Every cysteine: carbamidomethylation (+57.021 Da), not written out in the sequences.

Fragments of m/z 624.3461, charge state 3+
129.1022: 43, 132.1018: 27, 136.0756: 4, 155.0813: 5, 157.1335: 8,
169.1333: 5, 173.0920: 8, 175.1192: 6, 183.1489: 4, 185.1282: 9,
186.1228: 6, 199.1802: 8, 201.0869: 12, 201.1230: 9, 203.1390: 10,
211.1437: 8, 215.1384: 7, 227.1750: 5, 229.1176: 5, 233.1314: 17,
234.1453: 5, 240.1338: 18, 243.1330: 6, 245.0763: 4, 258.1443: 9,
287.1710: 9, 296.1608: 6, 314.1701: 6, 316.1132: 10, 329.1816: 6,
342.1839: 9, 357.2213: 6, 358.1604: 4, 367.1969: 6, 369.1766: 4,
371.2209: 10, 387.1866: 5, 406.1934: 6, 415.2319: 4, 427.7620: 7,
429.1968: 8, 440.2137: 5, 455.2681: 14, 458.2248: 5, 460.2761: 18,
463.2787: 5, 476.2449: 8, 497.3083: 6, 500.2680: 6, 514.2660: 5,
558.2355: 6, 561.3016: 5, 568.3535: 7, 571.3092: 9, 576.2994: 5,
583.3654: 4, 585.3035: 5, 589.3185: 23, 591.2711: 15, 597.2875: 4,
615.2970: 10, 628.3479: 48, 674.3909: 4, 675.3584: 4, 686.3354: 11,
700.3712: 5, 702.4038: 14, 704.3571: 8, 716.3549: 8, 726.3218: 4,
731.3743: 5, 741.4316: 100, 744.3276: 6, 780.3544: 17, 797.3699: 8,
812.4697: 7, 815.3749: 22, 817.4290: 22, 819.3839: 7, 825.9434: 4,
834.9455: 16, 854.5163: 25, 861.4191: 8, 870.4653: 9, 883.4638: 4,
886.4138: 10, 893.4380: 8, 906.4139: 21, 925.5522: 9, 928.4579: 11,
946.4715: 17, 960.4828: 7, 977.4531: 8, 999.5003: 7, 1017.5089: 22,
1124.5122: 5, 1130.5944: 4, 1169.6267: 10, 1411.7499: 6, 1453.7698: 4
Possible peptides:
1. TGKPLMIIAEDIEKEAL | high, 99%
Elemental formula: C83H143N19O27S
Monoisotopic mass: 1870.0122 Da
Precursor mass error: +2.3 ppm
Share of listed intensity explained: 64%
Backbone bonds with an ion: 12 of 16
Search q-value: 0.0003
Observed mass: 1870.016 Da
Ion assignments: y1 132.1018, y2 203.1390, y4 460.2761, y5 589.3185, y6 702.4038, y7 817.4290, y8 946.4715, y9 1017.5089, y10 1130.5944, b3 287.1710, b5 497.3083, b6 628.3479, b7 741.4316, b7^2 371.2209, b8 854.5163, b8^2 427.7620, b9 925.5522, b9^2 463.2787, b11 1169.6267, b13 1411.7499, b15^2 834.9455, b16^2 870.4653, y2-18 185.1282, y3-18 314.1701, y5-18 571.3092, y8-18 928.4579, y9-18 999.5003, b4-17 367.1969, b15-18^2 825.9434, internal-AE-28 173.0920, internal-PL-28 183.1489, internal-GK 186.1228, internal-II-28 199.1802, internal-AE 201.0869, internal-DI-28 201.1230, internal-PL 211.1437, internal-IE-28 215.1384, internal-II 227.1750, internal-DI 229.1176, internal-EK-18 240.1338, internal-IE 243.1330, internal-ED 245.0763, internal-EK 258.1443, internal-AED 316.1132, internal-KEA 329.1816, internal-PLM 342.1839, internal-EDI 358.1604, internal-EKE-18 369.1766, internal-EKE 387.1866, internal-IAED 429.1968, internal-PLMI 455.2681, internal-EKEA 458.2248, internal-IEKE 500.2680, internal-PLMII 568.3535

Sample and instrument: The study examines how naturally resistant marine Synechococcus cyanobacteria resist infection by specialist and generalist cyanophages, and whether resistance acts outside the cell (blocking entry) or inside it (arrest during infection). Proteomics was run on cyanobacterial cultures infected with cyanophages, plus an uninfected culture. Sample details: organism: Synechococcus; treatment: cyanophage infection. Proteolysis: trypsin. Instrument = Q Exactive; fragmentation = HCD.